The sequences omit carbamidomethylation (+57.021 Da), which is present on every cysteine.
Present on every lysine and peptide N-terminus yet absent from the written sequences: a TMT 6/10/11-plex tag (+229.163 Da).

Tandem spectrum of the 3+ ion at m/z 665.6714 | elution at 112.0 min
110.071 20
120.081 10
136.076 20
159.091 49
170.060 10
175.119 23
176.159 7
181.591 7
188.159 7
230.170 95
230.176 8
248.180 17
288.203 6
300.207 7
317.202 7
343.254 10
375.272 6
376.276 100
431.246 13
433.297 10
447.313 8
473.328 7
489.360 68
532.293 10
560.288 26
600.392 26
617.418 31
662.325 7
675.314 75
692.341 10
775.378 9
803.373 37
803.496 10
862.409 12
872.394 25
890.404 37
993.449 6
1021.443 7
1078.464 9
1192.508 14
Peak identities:
- y1, 376.276
- y2, 489.360
- y3, 617.418
- y4, 803.496
- b1, 317.202
- b2, 431.246
- b3, 560.288
- b4, 675.314
- b5, 803.373
- b6, 890.404
- b7, 1021.443
- b8, 1078.464
- b9, 1192.508
- y3-NH3, 600.392
- b6-H2O, 872.394
- a3, 532.293
- a5, 775.378
- a6, 862.409
- a7, 993.449
- immonium W, 159.091
- whole tag, 230.170
Likeliest peptide: SNEDQSMGNWQIK - 0.99
Mods: only the fixed ones
Chemical formula: C79[13C]8H137N21[15N]2O28S
Monoisotopic mass: 1993.9933 Da
Matched intensity: 77%
Bond coverage: 12 of 12
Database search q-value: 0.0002
Order not fixed by the main ion series: none

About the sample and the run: Source organism: Sus scrofa domesticus. Recorded for this sample: material: lung tissue; tmt mix: control and hydrogen sulfide inhalation lung samples; fraction: fraction 4. Peptides were produced with trypsin as the protease. Acquisition: HCD on Orbitrap Fusion Lumos.